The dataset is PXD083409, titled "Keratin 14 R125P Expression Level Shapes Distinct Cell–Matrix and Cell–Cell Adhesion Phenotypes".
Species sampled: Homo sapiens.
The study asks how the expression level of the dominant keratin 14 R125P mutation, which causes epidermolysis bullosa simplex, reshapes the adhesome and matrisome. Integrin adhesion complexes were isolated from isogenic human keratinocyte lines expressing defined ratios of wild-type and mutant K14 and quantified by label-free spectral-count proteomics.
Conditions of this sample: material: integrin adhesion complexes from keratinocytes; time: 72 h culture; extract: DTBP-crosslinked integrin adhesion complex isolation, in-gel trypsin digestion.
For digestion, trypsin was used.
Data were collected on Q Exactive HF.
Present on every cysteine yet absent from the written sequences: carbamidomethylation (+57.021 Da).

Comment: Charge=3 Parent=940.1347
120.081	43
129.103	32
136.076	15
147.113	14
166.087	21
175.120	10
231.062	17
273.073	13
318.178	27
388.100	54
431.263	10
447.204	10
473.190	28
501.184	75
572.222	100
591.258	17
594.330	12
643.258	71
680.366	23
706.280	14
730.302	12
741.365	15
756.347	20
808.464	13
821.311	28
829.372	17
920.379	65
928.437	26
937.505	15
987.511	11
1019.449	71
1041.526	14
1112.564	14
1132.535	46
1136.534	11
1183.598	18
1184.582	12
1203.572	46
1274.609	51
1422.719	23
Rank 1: VM[+15.9949]KGVDDLDFFIGDEAIEKPTYATK - 90%
PTMs: oxidation on M2 | Precursor mass error: +1.4 ppm | Matched intensity: 17% | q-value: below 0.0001 | Stretches of unproven order: V1-F10, F11-I12, G13-I17, P20-T24
Ion assignments: 120.08: imm(F) | 129.10: y1-H2O | 136.08: imm(Y) | 147.11: y1 | 680.37: y6 | 808.46: y7 | 937.51: y8 | 1136.53: b10 | 1422.72: y13